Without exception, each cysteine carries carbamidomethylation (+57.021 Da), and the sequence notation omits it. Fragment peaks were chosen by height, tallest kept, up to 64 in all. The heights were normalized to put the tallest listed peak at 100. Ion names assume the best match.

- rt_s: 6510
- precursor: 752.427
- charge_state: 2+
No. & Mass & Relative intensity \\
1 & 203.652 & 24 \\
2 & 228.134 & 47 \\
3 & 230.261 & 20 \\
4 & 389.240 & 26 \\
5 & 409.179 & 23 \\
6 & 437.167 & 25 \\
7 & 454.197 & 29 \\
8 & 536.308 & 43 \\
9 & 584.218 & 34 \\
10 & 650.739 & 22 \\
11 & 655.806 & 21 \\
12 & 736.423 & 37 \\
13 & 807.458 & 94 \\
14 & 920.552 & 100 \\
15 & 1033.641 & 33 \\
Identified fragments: 920.552 y7; 807.458 y6; 228.134 b2; 536.308 y4; 736.423 y5; 1033.641 y8; 454.197 b4-NH3; 389.240 y3
Suggested sequence: LNNELLAK(+72.02)FLEK
Match probability: 0.90
PTMs: lactylation on K8
Formula: C69H114N16O21
Calculated monoisotopic mass: 1502.8344 Da
Matched intensity: 71%
Backbone bonds with an ion: 7 of 11
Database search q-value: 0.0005
From protein: Alpha-1-antiproteinase (SERPINA1, P34955)
Protein positions: 289-300
Observed mass: 1502.839 Da

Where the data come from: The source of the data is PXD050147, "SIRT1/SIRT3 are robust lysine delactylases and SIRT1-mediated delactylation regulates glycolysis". Organism: Homo sapiens. Conditions of this sample: strain: HepG2; material: cells; health: hepatoblastoma; genotype: wild type; extract: lysine lactylation peptide enrichment (pan anti-Kla). Proteolytic enzyme: trypsin. Instrument: Q Exactive HF; fragmentation: HCD.